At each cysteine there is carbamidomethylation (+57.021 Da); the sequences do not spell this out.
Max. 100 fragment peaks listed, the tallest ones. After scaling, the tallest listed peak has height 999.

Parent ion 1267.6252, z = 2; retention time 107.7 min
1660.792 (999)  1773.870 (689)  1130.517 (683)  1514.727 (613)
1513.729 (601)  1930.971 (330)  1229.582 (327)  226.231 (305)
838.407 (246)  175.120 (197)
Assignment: VSSTETGVIFGNIVYETSNVFDR
ID confidence: 0.90
Calculated mass: 2533.2336 Da
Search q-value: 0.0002
Protein match: Coatomer subunit beta (LOC101248531, A0A3Q7IMC4)
Position in protein: 792-814
Organism: Solanum lycopersicum
Peaks accounted for: 1660.792 [y14]; 1773.870 [y15]; 1130.517 [y9]; 1514.727 [y13 13C]; 1513.729 [y13]; 1229.582 [y10]; 838.407 [y7]; 175.120 [y1]

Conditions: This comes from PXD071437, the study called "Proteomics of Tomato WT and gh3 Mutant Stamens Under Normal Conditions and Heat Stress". Organism of origin: Solanum lycopersicum. Proteomes of tomato Micro-Tom wild type and gh3 mutant stamens are compared. Stamens from 10 mm buds were sampled under normal conditions and after 5 days of heat stress. The design tests genotype and heat effects. Cleavage enzyme: trypsin. Recorded on Q Exactive.